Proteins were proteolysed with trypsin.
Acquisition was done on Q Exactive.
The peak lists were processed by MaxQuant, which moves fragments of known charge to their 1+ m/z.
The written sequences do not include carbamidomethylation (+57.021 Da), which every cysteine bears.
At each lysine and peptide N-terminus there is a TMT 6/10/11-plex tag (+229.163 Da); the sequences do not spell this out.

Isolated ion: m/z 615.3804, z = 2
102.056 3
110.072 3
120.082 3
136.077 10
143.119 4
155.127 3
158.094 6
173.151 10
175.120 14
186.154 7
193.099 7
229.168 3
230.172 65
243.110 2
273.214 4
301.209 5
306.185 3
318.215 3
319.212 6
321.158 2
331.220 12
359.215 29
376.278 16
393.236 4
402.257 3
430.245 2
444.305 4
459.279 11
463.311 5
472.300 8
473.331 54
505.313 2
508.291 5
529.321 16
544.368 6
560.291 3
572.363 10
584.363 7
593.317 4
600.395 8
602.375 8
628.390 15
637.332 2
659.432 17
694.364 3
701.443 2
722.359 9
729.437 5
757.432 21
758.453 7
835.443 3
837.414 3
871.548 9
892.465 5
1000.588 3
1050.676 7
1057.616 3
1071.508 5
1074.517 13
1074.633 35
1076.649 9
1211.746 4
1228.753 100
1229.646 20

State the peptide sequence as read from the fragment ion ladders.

The precursor at m/z 615.3804, charge 2+, has a neutral mass of 1228.746 Da.

y series, read from the C-terminus, starting from water plus a proton (19.018):
y1 376.278: +357.260 = K(+229.16)
y2 473.331: +97.053 = P
y3 602.375: +129.044 = E
y4 701.443: +99.068 = V
y6 871.548: +170.105 = a gap (could be A + V, or G + L/I, in either order)
Mass difference, last y ion to MH+: 358.21 = E with the terminal +229.16

b ladder (N-terminus first), start = proton (1.007):
b1 359.215: +358.208 = E with the terminal +229.16
b2 472.300: +113.085 = L/I
b3 529.321: +57.021 = G
b4 628.390: +99.069 = V
b5 757.432: +129.042 = E
MH+ minus water minus the last b ion: 454.31 = a gap (could be K(+229.16) + P, in either order)

Match = ELGVEPK, mass (calc.) = 1228.743 Da. The mass differences alone cannot distinguish L from I.

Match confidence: 0.99
Assignments: 376.278 -> y1; 473.331 -> y2; 602.375 -> y3; 701.443 -> y4; 871.548 -> y6; 359.215 -> b1; 472.300 -> b2; 529.321 -> b3; 628.390 -> b4; 757.432 -> b5; 584.363 -> y3-H2O; 331.220 -> a1; 444.305 -> a2; 600.395 -> a4; 729.437 -> a5; 102.056 -> imm(E); 230.172 -> tag ion